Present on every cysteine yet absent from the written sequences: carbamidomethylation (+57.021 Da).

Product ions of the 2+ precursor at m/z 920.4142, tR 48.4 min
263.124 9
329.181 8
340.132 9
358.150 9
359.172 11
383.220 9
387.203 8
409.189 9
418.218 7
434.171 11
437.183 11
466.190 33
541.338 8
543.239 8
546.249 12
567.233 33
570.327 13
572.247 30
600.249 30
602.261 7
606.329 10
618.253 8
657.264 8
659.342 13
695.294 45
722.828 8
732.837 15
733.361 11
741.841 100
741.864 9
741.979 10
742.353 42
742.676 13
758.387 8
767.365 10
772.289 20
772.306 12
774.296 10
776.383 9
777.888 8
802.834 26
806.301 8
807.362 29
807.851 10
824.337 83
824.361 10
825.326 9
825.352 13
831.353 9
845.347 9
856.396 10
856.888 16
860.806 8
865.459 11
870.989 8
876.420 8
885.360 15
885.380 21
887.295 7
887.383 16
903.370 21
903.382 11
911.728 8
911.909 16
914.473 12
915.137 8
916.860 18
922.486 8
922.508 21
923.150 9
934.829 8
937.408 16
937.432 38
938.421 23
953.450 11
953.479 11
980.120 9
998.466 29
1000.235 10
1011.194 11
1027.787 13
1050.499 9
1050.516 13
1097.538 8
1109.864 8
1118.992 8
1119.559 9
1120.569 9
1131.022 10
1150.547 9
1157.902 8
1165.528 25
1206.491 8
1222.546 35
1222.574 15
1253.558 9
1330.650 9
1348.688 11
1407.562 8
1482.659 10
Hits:
1. EPMPYGDLIEQTCMR (prob. 0.99)
Elemental formula: C77H122N20O26S3 | Theoretical neutral mass: 1838.8001 Da | Error: +7.5 ppm | Matched intensity: 42% | Protein match: GTPase (NEF87_004676, A0ABY6I0P9) | Residues: 163-177 | Taxon: Candidatus Lokiarchaeum | Stretches of unproven order: E1-P2, P4-Y5, C13-R15
Fragment matches: 466.190 [y3 +CMR]; 567.233 [y4 +T]; 695.294 [y5 +Q]; 824.337 [y6 +E]; 937.432 [y7 +I]; 1050.499 [y8 +L]; 1165.528 [y9 +D]; 1222.546 [y10 +G]; 1482.659 [y12 +PY]; 741.841 [y12++]; 807.362 [y13++ +M]; 358.150 [b3 +EPM]; 618.253 [b5 +PY]; 903.382 [b8 +GDL]; 732.837 [y12-H2O++]; 340.132 [b3-H2O]; 437.183 [b4-H2O]; 600.249 [b5-H2O]; 657.264 [b6-H2O]; 772.289 [b7-H2O]; 885.380 [b8-H2O]; 998.466 [b9-H2O]; 911.909 [parent-NH3++]

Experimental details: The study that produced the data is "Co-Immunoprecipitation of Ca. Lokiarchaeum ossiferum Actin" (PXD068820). Source species: Candidatus Lokiarchaeum ossiferum. The sample: material: formaldehyde-crosslinked cell lysate; treatment: IgG beads (control); extract: immunoprecipitation, on-bead digest. Proteolytic enzyme: trypsin. Mass spectrometer used: timsTOF HT.